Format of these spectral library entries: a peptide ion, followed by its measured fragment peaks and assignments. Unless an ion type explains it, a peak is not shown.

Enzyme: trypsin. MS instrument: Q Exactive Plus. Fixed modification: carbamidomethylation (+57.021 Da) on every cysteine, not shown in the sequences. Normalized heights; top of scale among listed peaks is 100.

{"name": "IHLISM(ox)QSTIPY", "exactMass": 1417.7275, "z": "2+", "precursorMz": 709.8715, "data": [[101.071, 2, "imm Q"], [110.071, 3, "imm H"], [136.075, 3, "imm Y"], [251.149, 10, "b2"], [279.133, 100, "y2"], [364.233, 14, "b3"], [477.316, 8, "b4"], [564.349, 2, "b5"], [839.438, 8, "b7"], [908.467, 2, "b8-H2O"], [926.469, 3, "b8"], [991.502, 9, "y9-CH4SO"], [1009.511, 16, "b9-H2O"], [1122.587, 7, "b10-H2O"], [1140.604, 3, "b10"]]}
Reliability: 99%

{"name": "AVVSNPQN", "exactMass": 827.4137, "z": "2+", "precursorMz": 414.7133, "data": [[60.045, 15, "imm S"], [70.066, 76, "imm P"], [72.081, 86, "imm V"], [84.045, 26, "imm Q-NH3"], [87.056, 27, "imm N"], [101.071, 11, "imm Q"], [133.061, 61, "y1"], [143.118, 100, "a2"], [171.113, 73, "b2"], [212.104, 4, "NP internal"], [226.118, 56, "PQ internal"], [244.091, 5, "y2-NH3"], [261.118, 5, "y2"], [270.181, 17, "b3"], [283.140, 12, "VSN-H2O internal"], [301.150, 13, "VSN internal"], [341.145, 31, "y3-NH3"], [358.172, 45, "y3"], [398.205, 3, "VSNP internal"], [453.245, 6, "b5-H2O"], [471.254, 4, "b5"], [472.212, 3, "y4"]]}
Reliability: 99%

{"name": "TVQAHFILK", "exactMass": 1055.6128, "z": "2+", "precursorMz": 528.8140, "data": [[74.061, 9, "a1"], [84.045, 13, "imm Q-NH3"], [84.081, 20, "imm K-NH3"], [86.097, 58, "imm L/I"], [101.071, 24, "imm Q"], [110.071, 14, "imm H"], [120.081, 12, "imm F"], [129.102, 21, "y1-H2O"], [130.086, 17, "y1-NH3"], [147.113, 24, "y1"], [173.128, 100, "a2"], [201.123, 21, "b2"], [228.134, 3, "VQ internal"], [260.197, 9, "y2"], [337.161, 4, "QAH internal"], [356.170, 9, "AHF internal"], [373.280, 3, "y3"], [420.244, 3, "y7-NH3^2+"], [469.254, 4, "AHFI internal"], [484.226, 3, "QAHF internal"], [520.347, 8, "y4"], [657.406, 9, "y5"], [684.347, 8, "b6"], [728.443, 17, "y6"], [839.473, 10, "y7-NH3"], [856.501, 21, "y7"]]}
Reliability: 99%

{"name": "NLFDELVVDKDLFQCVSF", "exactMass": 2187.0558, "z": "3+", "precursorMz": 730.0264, "data": [[166.086, 93, "y1"], [187.107, 12, "VS internal"], [200.139, 90, "a2"], [228.134, 39, "b2"], [232.112, 34, "CV-CO internal"], [235.107, 30, "y2-H2O"], [245.078, 7, "DE internal"], [253.118, 100, "y2"], [260.107, 6, "CV internal"], [263.101, 14, "FD internal"], [276.134, 11, "FQ internal"], [347.138, 10, "CVS internal"], [358.161, 11, "DEL internal"], [375.203, 13, "b3"], [392.145, 27, "FDE internal"], [505.229, 23, "LFDE internal"], [619.273, 13, "b5"], [732.355, 13, "b6"], [831.421, 10, "b7"], [1288.635, 13, "b11"], [1401.733, 10, "b12"]]}
Reliability: 99%